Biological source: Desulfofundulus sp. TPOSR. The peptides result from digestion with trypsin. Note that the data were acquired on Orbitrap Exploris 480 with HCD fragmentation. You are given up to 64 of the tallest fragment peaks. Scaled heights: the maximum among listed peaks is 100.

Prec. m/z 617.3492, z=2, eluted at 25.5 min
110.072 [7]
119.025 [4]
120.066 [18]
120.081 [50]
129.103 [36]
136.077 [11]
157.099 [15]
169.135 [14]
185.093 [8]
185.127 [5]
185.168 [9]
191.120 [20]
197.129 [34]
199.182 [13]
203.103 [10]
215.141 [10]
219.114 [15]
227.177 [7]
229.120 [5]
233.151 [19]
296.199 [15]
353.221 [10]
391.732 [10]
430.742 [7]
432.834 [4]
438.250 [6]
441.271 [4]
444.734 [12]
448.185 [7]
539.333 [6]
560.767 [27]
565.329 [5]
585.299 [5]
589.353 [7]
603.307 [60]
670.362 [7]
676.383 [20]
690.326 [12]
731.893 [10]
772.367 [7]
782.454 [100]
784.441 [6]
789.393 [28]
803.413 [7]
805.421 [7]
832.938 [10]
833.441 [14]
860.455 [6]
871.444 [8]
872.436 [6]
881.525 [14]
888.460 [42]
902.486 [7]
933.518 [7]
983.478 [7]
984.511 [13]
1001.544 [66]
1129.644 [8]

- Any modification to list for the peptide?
  No modification to report.

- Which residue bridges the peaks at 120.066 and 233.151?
  The distance between the peaks is 113.085, which fits the residue mass of leucine or isoleucine (L/I), 113.084.

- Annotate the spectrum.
  120.066 y1+; 120.081 F immonium; 191.120 a2+; 215.141 y2-H2O+; 219.114 b2+; 233.151 y2+; 444.734 b8++; 448.185 b4+; 690.326 b6+; 772.367 b7-NH3+; 789.393 b7+; 888.460 b8+; 984.511 b9-NH3+; 1001.544 b9+

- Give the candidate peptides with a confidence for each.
  FANDNKVVLIT (high, 99%)

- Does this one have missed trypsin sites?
  Yes, 1: after K6.

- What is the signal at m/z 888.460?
  mz=888.460; ion=b8+; description=the first 8 residues (FANDNKVV), charge 1+